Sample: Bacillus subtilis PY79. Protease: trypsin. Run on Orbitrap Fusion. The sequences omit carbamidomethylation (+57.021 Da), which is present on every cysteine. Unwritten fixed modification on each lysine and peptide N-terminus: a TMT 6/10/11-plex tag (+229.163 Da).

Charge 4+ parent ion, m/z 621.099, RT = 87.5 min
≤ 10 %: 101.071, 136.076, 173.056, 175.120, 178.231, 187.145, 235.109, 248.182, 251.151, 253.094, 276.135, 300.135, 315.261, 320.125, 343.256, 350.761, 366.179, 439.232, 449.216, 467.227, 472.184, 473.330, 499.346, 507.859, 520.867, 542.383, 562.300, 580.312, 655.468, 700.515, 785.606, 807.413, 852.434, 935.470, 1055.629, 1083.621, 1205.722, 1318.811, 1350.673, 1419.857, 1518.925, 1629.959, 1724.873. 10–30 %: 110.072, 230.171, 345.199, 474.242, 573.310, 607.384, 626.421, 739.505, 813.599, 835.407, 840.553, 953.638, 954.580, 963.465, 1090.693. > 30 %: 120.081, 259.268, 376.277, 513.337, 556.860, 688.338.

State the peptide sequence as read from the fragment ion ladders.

Charge 4+ and m/z 621.099 put the neutral mass of the precursor at 2480.367 Da.

Stepping through the y ions from the C-terminus, beginning from water plus a proton (19.018):
y1 376.277: +357.259 = K(+229.16)
y2 513.337: +137.060 = H
y3 626.421: +113.084 = L/I
y4 739.505: +113.084 = L/I
y5 840.553: +101.048 = T
y6 953.638: +113.085 = L/I
y7 1090.693: +137.055 = H
y8 1205.722: +115.029 = D
y9 1318.811: +113.089 = L/I
y10 1419.857: +101.046 = T
y11 1518.925: +99.068 = V
End of the y ladder to MH+: 962.45 = a gap (residues unknown)

With a proton (1.007) as the starting point, the b ladder from the N-terminus reads:
b1 345.199: +344.192 = a mass that would fit D, after taking off the terminal +229.16
b2 474.242: +129.043 = E
b3 573.310: +99.068 = V
b4 688.338: +115.028 = D
b5 835.407: +147.069 = F
b6 963.465: +128.058 = Q

Sequence with mass gaps: <344.192>EVDFQVTLDHLTLLHK. Leu and Ile weigh the same, so both are written L.

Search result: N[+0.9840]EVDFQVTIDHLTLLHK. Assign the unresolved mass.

The gap of 344.192 is [+229.1629]-N[+0.9840], calculated 344.190.
The peptide's calculated mass is 2480.368 Da.

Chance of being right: 0.99
Ion assignments: immonium Q at 101.071 | immonium H at 110.072 | immonium F at 120.081 | intact tag at 230.171 | int HL at 251.151 | int DH at 253.094 | int FQ at 276.135 | b1 at 345.199 | int IDH at 366.179 | y1 at 376.277 | int TIDH at 467.227 | b2 at 474.242 | y2 at 513.337 | b3 at 573.310 | y3 at 626.421 | b4 at 688.338 | y4 at 739.505 | a5 at 807.413 | b5 at 835.407 | y5 at 840.553 | a6 at 935.470 | y6 at 953.638 | b6 at 963.465 | y7 at 1090.693 | y8 at 1205.722 | y9 at 1318.811 | y10 at 1419.857 | y11 at 1518.925 | y12-NH3 at 1629.959 | b13-H2O at 1724.873